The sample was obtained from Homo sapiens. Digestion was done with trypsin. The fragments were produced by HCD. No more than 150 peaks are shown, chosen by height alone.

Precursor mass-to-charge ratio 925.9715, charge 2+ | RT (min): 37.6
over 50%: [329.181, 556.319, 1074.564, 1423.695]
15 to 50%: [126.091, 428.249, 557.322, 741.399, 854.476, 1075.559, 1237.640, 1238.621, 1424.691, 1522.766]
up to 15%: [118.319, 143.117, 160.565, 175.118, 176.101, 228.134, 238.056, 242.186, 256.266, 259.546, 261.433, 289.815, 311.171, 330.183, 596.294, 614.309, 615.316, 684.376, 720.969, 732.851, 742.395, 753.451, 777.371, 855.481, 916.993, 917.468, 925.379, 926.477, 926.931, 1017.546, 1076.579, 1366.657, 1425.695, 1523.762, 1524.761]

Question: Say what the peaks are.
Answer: 175.12 = y1 +R, 556.32 = y5, 684.38 = y6 +Q, 741.40 = y7 +G, 854.48 = y8 +L, 1017.55 = y9 +Y, 1074.56 = y10 +G, 1237.64 = y11 +Y, 1366.66 = y12 +E, 1423.70 = y13 +G, 1522.77 = y14 +V, 329.18 = b3 +[Acetyl]-TGK, 428.25 = b4 +V, 614.31 = b6 +GE, 777.37 = b7 +Y, 311.17 = b3-18, 917.47 = prec-17^2, 330.18 = b3 isotope, 557.32 = y5 isotope, 615.32 = b6 isotope, 855.48 = y8 isotope, 1075.56 = y10 isotope, 1424.69 = y13 isotope, 1425.70 = y13 2nd isotope, 1523.76 = y14 isotope, 1524.76 = y14 2nd isotope

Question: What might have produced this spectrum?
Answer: [Acetyl]-TGKVGEYGYLGQPNAVR
Certainty: firm
Other candidates: nothing close

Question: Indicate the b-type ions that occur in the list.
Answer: b3, b4, b6 and b7.

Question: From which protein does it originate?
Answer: Homeobox protein Hox-A1 (HOXA1, P49639), residues 217 to 233.

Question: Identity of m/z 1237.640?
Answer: That peak, m/z 1237.640, is y11: the last 11 residues (YGYLGQPNAVR), charge 1+.

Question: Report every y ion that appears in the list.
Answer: y1, y5, y6, y7, y8, y9, y10, y11, y12, y13 and y14.